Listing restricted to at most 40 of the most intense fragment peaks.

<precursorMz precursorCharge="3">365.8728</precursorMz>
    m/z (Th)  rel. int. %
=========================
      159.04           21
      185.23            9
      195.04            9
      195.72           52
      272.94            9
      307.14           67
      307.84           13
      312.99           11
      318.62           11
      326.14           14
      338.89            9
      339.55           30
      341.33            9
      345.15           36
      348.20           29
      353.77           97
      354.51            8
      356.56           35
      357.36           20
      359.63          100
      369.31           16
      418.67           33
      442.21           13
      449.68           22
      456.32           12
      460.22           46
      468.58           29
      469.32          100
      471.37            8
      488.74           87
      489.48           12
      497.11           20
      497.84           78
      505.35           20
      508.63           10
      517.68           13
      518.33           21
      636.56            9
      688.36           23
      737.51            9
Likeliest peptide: TGTVTMDVK(+8)K(+8)
Assignment confidence: 99%
Competing matches: none
PTMs: a heavy SILAC label on K9 and a heavy SILAC label on K10 | Formula: C33[13C]12H82N8[15N]4O16S | Monoisotopic mass: 1094.5976 Da | Precursor error: -1.0 ppm | Matched intensity: 44% | Protein: Large ribosomal subunit protein uL1 (rplA, A6QEJ0) | Protein's organism: Staphylococcus aureus | Neutral mass: 1094.597 Da | Residues the ladder does not order: V8-K9
Fragment annotation: 469.32 y8++, 353.77 b7++, 497.84 y9++, 195.72 y3++, 460.22 b5, 418.67 y7++, 159.04 b2, 505.35 y4, 369.31 y6++, 442.21 b5-H2O, 318.62 y5++, 737.51 y6, 636.56 y5, 471.37 b9++

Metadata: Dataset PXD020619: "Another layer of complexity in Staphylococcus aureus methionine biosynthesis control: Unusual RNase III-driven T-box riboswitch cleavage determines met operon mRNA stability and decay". The sample is from Staphylococcus aureus subsp. aureus str. Newman. Proteins were digested with trypsin. The technique used to fragment the peptides was CID. The fragment scans are low resolution (about ±0.5 m/z).